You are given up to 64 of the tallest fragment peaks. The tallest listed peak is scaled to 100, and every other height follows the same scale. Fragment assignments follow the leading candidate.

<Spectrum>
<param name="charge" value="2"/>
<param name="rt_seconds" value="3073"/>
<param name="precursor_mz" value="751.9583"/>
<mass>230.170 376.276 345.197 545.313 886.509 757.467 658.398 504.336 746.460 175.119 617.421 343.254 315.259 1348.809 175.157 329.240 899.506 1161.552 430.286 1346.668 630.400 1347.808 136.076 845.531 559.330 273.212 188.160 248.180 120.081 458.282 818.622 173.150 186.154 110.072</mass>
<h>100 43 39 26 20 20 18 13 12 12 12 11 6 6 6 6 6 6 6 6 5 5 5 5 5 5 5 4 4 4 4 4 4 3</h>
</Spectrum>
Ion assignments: cleaved tag 230.170, b1 345.197, y1 376.276, a2 430.286, b2 458.282, y2 504.336, b3 545.313, y3 617.421, a4 630.400, b4 658.398, y4 746.460, b5 757.467, y5 845.531, b6 886.509
Rank 1: [TMT6plex]-DLSLVEIQK[TMT6plex]
Confidence: firm
Also possible: nothing close
Error: -6.7 ppm | Cleavages seen: 8 of 8 | From protein: Stathmin (stmn1a, Q1RLQ1) | Location: 45-53 | Protein's organism: Danio rerio | Residues whose order the peaks leave open: none

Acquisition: Sample source (organism): Danio rerio. Experimental condition: material: testis; time: 21 days exposure. Digestion: trypsin. Recorded on Q Exactive.